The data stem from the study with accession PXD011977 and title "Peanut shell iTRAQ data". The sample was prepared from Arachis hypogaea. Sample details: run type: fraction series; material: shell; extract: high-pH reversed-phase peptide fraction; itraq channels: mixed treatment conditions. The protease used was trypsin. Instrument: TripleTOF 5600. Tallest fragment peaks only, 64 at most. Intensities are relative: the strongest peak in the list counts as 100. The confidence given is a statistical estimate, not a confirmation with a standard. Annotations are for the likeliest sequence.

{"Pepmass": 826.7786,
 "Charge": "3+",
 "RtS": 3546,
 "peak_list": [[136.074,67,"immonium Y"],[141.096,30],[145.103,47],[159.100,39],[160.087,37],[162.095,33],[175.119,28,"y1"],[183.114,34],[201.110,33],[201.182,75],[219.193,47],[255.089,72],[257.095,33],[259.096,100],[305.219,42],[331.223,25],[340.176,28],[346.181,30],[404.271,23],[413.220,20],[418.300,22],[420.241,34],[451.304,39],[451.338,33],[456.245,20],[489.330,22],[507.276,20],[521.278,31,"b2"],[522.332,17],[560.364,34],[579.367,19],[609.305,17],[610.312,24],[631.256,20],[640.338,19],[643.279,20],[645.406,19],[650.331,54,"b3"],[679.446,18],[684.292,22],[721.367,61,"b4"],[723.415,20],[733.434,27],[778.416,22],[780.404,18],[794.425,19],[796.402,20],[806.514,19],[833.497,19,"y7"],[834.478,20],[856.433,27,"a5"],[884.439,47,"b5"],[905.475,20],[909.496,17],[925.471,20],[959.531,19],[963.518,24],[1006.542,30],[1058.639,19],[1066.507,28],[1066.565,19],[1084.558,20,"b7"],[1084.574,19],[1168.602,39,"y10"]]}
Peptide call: [iTRAQ8plex]-TDEAYVTLLYGDEFLLGVR
Reliability: fairly confident
Alternative assignments: none
Modifications: an iTRAQ 8-plex tag on the N-terminus | Elemental formula: C107[13C]7H176N25[15N]O35 | Precursor neutral mass: 2477.314 Da